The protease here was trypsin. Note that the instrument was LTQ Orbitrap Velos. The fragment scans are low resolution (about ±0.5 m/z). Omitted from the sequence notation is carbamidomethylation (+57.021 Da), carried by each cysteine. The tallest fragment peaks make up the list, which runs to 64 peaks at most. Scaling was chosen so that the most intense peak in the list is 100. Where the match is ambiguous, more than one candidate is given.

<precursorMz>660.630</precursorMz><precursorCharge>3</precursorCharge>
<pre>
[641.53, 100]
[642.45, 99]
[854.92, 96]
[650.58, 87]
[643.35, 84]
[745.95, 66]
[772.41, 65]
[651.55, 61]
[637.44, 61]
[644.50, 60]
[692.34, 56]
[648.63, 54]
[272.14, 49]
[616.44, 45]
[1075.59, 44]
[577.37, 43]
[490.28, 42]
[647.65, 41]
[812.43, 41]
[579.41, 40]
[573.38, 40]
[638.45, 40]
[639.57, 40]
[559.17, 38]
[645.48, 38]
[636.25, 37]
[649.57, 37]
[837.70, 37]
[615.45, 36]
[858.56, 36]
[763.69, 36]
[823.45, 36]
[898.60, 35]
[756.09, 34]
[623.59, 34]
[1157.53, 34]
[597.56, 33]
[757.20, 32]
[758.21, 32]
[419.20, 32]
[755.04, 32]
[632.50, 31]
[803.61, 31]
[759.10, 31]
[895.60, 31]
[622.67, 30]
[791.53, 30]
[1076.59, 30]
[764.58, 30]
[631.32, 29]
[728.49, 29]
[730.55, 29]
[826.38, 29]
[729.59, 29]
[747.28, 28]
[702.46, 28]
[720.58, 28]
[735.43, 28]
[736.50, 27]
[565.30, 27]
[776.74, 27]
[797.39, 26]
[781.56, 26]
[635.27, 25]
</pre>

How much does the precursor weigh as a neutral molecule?
Neutral mass: 1978.868 Da; formula: (m/z − 1.00728) × 3.

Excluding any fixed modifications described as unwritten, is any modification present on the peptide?
Yes. Reportable: oxidation on M16.

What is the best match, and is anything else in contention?
ADGINPEELFAMDSAM[+15.9949]PR
Chance of being right: 99%
Next best: n/a

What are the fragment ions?
ion	m/z
y2	272.14
y3	419.20
y4	490.28
y5	577.37
b11++	579.41
y6	692.34
b13++	702.46
b14++	745.95
b15++	781.56
y14++	812.43
y7	823.45
b8	826.38
b16++	854.92
b11	1157.53

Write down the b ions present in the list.
b8, b11, b13, b14, b15 and b16.

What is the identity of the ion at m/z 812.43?
For m/z 812.43, the assignment is y14++: the last 14 residues (NPEELFAMDSAMPR), charge 2+.

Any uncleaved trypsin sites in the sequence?
No missed cleavages.

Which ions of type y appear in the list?
y2, y3, y4, y5, y6, y7 and y14.